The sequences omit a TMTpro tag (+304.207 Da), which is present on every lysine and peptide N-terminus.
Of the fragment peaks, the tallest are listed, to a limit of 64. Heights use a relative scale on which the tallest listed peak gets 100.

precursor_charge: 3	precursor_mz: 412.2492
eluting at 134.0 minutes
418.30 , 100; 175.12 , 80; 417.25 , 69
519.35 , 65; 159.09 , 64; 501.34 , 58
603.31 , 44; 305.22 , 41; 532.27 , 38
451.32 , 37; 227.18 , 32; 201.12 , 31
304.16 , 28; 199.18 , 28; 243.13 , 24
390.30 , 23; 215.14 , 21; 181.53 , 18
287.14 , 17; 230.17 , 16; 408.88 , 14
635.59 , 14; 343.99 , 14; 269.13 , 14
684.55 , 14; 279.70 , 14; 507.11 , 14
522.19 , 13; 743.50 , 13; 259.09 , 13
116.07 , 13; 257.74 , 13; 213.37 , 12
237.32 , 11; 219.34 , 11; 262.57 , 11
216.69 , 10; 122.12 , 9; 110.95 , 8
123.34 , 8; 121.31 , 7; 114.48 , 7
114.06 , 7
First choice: LTLADIER, 99%
Precursor error: +0.3 ppm | Observed mass: 1233.726 Da
Ions assigned:
418.30 , 100 <b1>; 175.12 , 80 <y1>; 417.25 , 69 <y3>
519.35 , 65 <b2>; 159.09 , 64 <unassigned>; 501.34 , 58 <b2-H2O>
603.31 , 44 <y5>; 305.22 , 41 <whole tag>; 532.27 , 38 <y4>
451.32 , 37 <unassigned>; 227.18 , 32 <unassigned>; 201.12 , 31 <unassigned>
304.16 , 28 <y2>; 199.18 , 28 <unassigned>; 243.13 , 24 <internal IE>
390.30 , 23 <a1>; 215.14 , 21 <internal TL>; 181.53 , 18 <unassigned>
287.14 , 17 <y2-NH3>; 230.17 , 16 <unassigned>; 408.88 , 14 <unassigned>
635.59 , 14 <unassigned>; 343.99 , 14 <unassigned>; 269.13 , 14 <unassigned>
684.55 , 14 <unassigned>; 279.70 , 14 <unassigned>; 507.11 , 14 <unassigned>
522.19 , 13 <unassigned>; 743.50 , 13 <unassigned>; 259.09 , 13 <unassigned>
116.07 , 13 <unassigned>; 257.74 , 13 <unassigned>; 213.37 , 12 <unassigned>
237.32 , 11 <unassigned>; 219.34 , 11 <unassigned>; 262.57 , 11 <unassigned>
216.69 , 10 <unassigned>; 122.12 , 9 <unassigned>; 110.95 , 8 <unassigned>
123.34 , 8 <unassigned>; 121.31 , 7 <unassigned>; 114.48 , 7 <unassigned>
114.06 , 7 <unassigned>

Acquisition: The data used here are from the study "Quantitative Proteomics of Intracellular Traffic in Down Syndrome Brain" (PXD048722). The sample was sourced from Mus musculus. Conditions of this sample: strain: Ts65Dn x B6C3F1 offspring; material: cerebral cortex synaptic fraction; extract: Triton-insoluble synaptic fraction. Enzyme used for proteolysis: trypsin. Measured on Orbitrap Fusion.